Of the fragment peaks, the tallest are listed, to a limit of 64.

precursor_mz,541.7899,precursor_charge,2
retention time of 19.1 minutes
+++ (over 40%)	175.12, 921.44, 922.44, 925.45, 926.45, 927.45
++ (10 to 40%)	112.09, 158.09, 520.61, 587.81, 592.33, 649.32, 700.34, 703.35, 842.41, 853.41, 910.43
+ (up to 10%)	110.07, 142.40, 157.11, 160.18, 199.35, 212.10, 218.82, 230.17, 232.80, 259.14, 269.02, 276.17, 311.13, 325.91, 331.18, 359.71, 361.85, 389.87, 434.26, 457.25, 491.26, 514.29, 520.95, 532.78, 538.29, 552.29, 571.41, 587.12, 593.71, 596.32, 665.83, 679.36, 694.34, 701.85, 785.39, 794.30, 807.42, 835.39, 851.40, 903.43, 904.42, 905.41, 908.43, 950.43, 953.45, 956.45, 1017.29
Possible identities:
1. [TMTpro]-ESASQTR - 0.95
Mods: a TMTpro tag on the N-terminus; Chemical formula: C37[13C]7H76N12[15N]2O17; Error: -3.3 ppm; Explained intensity: 20%; Source protein: Cytokine receptor-like factor 3 (CRLF3, Q8IUI8); Residues: 46-52; Protein's organism: Homo sapiens; Neutral mass: 1081.565 Da
Peak identities: 175.12: y1 | 649.32: y6 | 158.09: y1-NH3 | 592.33: b3 | 112.09: R-NH3 immonium | 679.36: b4 | 434.26: b1 | 259.14: y2-NH3 | 807.42: b5 | 532.78: p-H2O 2+ | 276.17: y2 | 157.11: y1-H2O | 491.26: y4

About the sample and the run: Species sampled: Homo sapiens. Digestion: trypsin. Instrument and fragmentation method: Orbitrap Exploris 480, HCD.